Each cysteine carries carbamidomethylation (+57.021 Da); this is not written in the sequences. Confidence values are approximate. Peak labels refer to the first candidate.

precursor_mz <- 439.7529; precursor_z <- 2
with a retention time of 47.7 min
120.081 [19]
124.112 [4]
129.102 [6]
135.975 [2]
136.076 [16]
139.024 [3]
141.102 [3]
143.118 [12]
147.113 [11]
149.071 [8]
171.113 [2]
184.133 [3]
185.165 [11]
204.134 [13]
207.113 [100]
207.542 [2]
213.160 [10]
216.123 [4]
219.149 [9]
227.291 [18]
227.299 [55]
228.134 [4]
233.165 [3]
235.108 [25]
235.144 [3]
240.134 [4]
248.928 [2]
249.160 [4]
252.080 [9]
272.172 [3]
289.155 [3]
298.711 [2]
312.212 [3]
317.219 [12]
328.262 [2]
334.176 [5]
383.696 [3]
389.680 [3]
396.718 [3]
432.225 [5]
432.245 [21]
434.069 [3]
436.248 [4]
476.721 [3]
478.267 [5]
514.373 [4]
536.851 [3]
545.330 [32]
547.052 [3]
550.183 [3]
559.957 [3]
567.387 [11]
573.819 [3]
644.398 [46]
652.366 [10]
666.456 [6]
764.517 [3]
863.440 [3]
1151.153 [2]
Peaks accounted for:
immonium F	120.081
y1-H2O	129.102
int(LG-CO)	143.118
y1	147.113
int(LG)	171.113
int(VL-CO)	185.165
y2	204.134
a2	207.113
int(VL)	213.160
b2	235.108
y3	317.219
b3	334.176
y4	432.245
y5	545.330
y6	644.398
Assignment: SFVLN[Deamidated]LGK 0.99
PTMs: deamidation on N5
Mass error: +0.4 ppm
Cleavages seen: 6 of 7
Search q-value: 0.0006
Protein: Galectin-1 (LGALS1, P09382)
Position in protein: 30-37
Measured neutral mass: 877.491 Da
Order not fixed by the main ion series: S1-F2

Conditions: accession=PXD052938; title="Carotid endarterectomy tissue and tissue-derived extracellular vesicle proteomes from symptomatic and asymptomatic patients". Origin (species): Homo sapiens. Digestion was done with trypsin. Spectra from Orbitrap Exploris 480, fragmentation method HCD.